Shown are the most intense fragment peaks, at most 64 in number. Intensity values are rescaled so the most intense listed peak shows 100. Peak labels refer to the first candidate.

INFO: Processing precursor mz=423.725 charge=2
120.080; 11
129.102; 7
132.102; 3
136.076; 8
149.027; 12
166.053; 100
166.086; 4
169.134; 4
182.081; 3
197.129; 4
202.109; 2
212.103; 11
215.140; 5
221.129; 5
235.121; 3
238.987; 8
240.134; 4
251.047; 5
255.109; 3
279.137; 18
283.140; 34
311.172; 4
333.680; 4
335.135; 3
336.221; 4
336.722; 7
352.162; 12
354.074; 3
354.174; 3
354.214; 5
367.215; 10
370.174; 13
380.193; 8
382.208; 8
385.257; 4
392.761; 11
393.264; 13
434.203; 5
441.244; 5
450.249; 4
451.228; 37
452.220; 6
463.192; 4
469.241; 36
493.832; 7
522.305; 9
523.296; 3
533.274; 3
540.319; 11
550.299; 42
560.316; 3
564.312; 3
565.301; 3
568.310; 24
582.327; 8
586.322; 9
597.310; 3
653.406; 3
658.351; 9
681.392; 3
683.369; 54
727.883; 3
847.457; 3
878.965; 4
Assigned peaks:
y(1) +M[+15.9949] 166.053
y(2) +I 279.137
b(2) +VP 197.129
b(3) +N 311.172
b(4) +A 382.208
b(5) +S 469.241
b(6) +V 568.310
b(7) +I 681.392
y(2)-CH4SO 215.140
y(6)-CH4SO 586.322
y(7)-CH4SO 683.369
b(5)-H2O 451.228
b(6)-H2O 550.299
a(2) 169.134
a(4) 354.214
a(5) 441.244
internal-PN 212.103
internal-PNA 283.140
internal-PNAS 370.174
internal-PNASVI 582.327
Interpretation: VPNASVIM[+15.9949] (confidence 95%)
Mods: oxidation on M8
Elemental formula: C36H63N9O12S
Theoretical neutral mass: 845.4317 Da
Share of listed intensity explained: 63%
Backbone bonds with an ion: 6 of 7
Organism: Homo sapiens
Measured neutral mass: 845.435 Da

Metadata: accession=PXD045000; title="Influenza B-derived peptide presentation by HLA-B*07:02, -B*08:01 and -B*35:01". The sample originates from Homo sapiens. The samples were not digested with a protease. The mass spectrometer was Q Exactive.